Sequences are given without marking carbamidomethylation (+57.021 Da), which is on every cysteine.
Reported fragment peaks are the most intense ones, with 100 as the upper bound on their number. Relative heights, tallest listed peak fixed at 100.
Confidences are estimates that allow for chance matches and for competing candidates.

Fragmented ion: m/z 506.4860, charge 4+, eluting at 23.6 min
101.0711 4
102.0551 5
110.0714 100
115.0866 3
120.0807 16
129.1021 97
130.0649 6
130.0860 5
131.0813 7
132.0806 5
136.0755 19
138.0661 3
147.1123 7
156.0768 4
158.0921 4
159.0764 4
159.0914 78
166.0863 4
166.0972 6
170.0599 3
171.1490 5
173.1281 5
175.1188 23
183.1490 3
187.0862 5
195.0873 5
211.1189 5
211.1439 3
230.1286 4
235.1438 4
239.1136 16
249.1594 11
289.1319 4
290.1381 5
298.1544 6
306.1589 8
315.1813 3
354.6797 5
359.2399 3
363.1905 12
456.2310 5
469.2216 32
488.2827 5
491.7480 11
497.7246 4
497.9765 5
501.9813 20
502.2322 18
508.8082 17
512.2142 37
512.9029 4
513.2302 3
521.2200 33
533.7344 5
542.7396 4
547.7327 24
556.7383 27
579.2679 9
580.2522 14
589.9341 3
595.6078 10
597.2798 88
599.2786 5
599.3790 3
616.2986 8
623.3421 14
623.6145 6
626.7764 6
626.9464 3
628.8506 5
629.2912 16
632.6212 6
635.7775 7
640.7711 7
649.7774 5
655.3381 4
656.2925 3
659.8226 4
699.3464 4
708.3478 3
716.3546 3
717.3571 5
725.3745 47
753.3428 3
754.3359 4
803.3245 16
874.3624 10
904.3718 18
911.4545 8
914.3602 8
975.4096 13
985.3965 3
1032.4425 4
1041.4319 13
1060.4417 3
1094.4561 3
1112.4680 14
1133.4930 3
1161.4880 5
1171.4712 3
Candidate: HTGGGRESGSDAWKQYMR - almost certain
Mods: none
Elemental formula: C84H127N29O28S
Error: +1.1 ppm
Matched intensity: 63%
Bonds covered: 9 of 17
Species: Homo sapiens
Assigned peaks:
175.1188  y1+
306.1589  y2+
469.2216  y3+
597.2798  y4+
725.3745  y5+
363.1905  y5++
911.4545  y6+
456.2310  y6++
491.7480  y7++
595.6078  y16+++
629.2912  y17+++
239.1136  b2+
1041.4319  b11+
521.2200  b11++
1112.4680  b12+
556.7383  b12++
649.7774  b13++
158.0921  y1-NH3+
289.1319  y2-NH3+
579.2679  y4-H2O+
580.2522  y4-NH3+
708.3478  y5-NH3+
354.6797  y5-NH3++
656.2925  y11-NH3++
512.2142  b11-H2O++
1094.4561  b12-H2O+
547.7327  b12-H2O++
640.7711  b13-H2O++
211.1189  a2+
501.9813  prec-H2O++++
502.2322  prec-NH3++++
131.0813  int(TG-CO)
159.0764  int(TG)
315.1813  int(WK)
101.0711  immonium Q
102.0551  immonium E
110.0714  immonium H
136.0755  immonium Y
159.0914  immonium W

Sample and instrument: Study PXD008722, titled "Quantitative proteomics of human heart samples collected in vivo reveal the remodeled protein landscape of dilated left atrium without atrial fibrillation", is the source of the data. The origin of the sample is Homo sapiens. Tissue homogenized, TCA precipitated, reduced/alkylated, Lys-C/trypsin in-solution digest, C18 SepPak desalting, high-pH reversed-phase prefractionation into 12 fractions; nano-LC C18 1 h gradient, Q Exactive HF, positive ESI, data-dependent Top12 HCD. Sample conditions: material: right atrium biopsy; clinical group: mitral valve regurgitation; fraction: 4. The proteins underwent trypsin digestion. Fragmented using HCD.